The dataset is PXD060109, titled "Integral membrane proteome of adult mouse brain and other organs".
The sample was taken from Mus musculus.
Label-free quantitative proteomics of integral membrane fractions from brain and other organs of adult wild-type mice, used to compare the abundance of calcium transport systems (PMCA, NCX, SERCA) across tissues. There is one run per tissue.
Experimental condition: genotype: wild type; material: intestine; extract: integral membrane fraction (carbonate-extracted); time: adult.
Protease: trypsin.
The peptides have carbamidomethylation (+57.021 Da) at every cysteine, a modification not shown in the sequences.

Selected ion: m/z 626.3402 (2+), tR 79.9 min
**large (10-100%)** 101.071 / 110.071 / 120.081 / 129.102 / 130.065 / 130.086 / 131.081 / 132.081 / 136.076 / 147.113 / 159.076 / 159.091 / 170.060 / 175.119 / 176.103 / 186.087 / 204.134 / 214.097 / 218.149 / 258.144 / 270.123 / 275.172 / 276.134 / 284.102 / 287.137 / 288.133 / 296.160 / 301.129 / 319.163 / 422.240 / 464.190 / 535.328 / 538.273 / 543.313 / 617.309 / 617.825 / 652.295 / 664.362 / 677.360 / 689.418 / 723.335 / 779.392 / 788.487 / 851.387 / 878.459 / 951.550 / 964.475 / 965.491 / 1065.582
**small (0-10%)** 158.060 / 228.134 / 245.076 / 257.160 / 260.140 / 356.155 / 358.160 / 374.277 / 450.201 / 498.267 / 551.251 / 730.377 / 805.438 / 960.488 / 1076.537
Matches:
* WNYVSLDKVK (99%)
PTMs: none; Molecular formula: C59H90N14O16; Precursor mass error: -0.1 ppm; Matched intensity: 38%; Backbone bonds with an ion: 6 of 9; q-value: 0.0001; Protein match: Sucrase-isomaltase, intestinal (Sis, F8VQM5); Residues: 350-359; Taxon: Mus musculus; Residues the ladder does not order: S5-D7, K8-V9
Explained peaks:
ion	m/z
y1-18	129.102
y1-17	130.086
imm Y	136.076
y1	147.113
imm W	159.091
b2-17	284.102
b2	301.129
y3	374.277
b3	464.190
precursor-17^2	617.825
y6	689.418
y7	788.487
y8	951.550
y9	1065.582
Likely interfering peptide: TGQSVDELFQK [z=2] - b2 159.076, y2 275.172, b3 287.137, y3 422.240, y5 664.362, y6 779.392, y7 878.459, y8 965.491